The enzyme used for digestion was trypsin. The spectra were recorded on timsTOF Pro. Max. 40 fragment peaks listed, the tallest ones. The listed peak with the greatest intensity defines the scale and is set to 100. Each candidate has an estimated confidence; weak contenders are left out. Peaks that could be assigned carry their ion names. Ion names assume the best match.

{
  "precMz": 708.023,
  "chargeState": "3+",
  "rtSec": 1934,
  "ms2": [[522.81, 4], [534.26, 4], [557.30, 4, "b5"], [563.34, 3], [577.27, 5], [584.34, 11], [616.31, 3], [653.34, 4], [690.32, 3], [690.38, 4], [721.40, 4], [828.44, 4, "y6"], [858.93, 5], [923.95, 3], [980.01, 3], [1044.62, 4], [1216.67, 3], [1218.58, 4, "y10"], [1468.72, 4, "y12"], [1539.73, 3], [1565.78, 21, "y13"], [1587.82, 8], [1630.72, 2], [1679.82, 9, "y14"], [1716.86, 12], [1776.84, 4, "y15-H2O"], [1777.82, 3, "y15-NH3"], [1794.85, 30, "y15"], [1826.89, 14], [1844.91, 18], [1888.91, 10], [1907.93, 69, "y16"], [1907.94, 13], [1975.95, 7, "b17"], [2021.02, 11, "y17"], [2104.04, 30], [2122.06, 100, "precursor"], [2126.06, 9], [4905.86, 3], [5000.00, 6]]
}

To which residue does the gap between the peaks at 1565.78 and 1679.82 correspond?
Here the gap is 114.04, a match for asparagine (N) with its residue mass of 114.04.

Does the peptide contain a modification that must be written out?
Modifications to report: none.

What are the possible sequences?
TLIDNPHISTSDHETWKK 0.99
Looks chimeric with: YIQENEQGDPLIHPPDKK/3 at m/z 707.69, with y5 (584.34), y11 (1216.67), y14 (1587.82), y15 (1716.86), y16 (1844.91)